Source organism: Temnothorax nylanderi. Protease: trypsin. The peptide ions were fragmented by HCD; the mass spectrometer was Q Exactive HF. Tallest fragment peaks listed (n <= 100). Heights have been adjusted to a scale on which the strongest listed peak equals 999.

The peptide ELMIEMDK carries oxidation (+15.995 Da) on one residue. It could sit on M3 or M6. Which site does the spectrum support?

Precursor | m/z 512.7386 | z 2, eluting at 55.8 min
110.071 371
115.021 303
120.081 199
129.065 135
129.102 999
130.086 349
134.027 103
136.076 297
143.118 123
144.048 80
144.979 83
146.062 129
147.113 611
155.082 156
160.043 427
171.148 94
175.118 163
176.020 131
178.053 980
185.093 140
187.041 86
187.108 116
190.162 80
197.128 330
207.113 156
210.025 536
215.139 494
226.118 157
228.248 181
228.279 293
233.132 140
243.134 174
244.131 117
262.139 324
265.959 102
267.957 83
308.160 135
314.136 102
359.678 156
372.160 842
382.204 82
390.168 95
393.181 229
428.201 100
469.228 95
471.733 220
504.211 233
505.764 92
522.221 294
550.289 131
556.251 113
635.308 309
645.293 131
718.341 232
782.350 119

The modification lies on M3, hence ELM[+15.9949]IEMDK. ion(s): y(3)+ at 393.181, y(4)+ at 522.221 and y(5)+ at 635.308 | fits: M3 | does not fit: M6.

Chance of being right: 0.99
Identified fragments: 147.113 -> y(1)+ | 262.139 -> y(2)+ | 393.181 -> y(3)+ | 522.221 -> y(4)+ | 635.308 -> y(5)+ | 782.350 -> y(6)+ | 243.134 -> b(2)+ | 390.168 -> b(3)+ | 129.102 -> y(1)-H2O+ | 130.086 -> y(1)-NH3+ | 244.131 -> y(2)-H2O+ | 504.211 -> y(4)-H2O+ | 718.341 -> y(6)-CH4SO+ | 372.160 -> b(3)-H2O+ | 215.139 -> a(2)+